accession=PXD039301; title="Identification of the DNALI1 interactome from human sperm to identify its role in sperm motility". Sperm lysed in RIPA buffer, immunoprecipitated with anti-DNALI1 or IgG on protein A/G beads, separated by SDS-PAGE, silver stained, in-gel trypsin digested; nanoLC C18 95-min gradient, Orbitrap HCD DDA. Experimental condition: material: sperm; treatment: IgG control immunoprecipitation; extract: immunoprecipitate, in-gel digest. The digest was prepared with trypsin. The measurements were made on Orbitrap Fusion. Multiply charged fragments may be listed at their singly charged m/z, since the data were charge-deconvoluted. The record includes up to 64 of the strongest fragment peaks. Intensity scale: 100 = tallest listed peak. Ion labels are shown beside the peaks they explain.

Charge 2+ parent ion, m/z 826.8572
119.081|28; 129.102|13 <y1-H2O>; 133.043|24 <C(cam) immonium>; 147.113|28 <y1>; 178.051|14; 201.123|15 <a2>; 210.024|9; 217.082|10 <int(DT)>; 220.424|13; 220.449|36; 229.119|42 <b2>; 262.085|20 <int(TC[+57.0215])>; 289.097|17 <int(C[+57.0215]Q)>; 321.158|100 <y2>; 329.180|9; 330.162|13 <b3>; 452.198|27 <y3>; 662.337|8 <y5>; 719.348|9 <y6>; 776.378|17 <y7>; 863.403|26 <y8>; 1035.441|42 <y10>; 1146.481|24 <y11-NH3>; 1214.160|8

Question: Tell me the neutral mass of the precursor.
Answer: 1651.700 Da, from (m/z − 1.00728) × 2.

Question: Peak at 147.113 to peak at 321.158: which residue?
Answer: Peak-to-peak difference 174.045; matches cysteine (C) with propionamide, residue mass 174.046.

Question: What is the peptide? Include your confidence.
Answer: IDTC[+57.0215]QGDSGGPLMC[+71.0371]K
Certainty: good, 90%
Alternatives: none close

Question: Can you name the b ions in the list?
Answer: b2 and b3.

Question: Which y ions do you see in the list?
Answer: y1, y2, y3, y5, y6, y7, y8 and y10.